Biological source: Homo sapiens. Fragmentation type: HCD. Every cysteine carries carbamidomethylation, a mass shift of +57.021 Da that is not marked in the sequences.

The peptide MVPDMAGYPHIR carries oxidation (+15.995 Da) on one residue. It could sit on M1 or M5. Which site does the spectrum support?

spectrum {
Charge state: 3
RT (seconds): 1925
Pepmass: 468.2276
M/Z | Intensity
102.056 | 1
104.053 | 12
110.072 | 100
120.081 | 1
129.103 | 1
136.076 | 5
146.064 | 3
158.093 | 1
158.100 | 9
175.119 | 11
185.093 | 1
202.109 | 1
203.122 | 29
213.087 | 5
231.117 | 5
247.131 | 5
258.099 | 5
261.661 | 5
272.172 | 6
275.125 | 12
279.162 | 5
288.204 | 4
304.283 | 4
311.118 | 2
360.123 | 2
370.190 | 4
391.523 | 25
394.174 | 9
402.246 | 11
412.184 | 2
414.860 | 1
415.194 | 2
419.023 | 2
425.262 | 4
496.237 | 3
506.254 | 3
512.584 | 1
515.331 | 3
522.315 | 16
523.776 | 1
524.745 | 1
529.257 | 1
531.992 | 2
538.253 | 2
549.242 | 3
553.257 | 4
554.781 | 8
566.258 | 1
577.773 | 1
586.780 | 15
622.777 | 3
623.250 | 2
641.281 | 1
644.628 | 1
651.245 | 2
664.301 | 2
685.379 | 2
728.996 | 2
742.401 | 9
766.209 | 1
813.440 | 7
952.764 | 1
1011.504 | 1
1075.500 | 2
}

Result: site M5, MVPDM(+15.99)AGYPHIR. Judged by b2 at 231.117, y9++ at 538.253 and y10++ at 586.780, the fit is to M5 and not to M1.

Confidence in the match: 99%
Peaks accounted for: 104.053 [imm M], 110.072 [imm H], 136.076 [imm Y], 158.093 [y1-NH3], 175.119 [y1], 185.093 [int(PD-CO)], 203.122 [a2], 213.087 [int(PD)], 231.117 [b2], 261.661 [y4++], 288.204 [y2], 360.123 [int(PDM(+15.99))], 391.523 [y10+++], 425.262 [y3], 506.254 [y9-CH4SO++], 522.315 [y4], 538.253 [y9++], 554.781 [y10-CH4SO++], 577.773 [y10-H2O++], 586.780 [y10++], 651.245 [int(PDM(+15.99)AGY)], 685.379 [y5], 742.401 [y6], 813.440 [y7], 1011.504 [y9-CH4SO], 1075.500 [y9]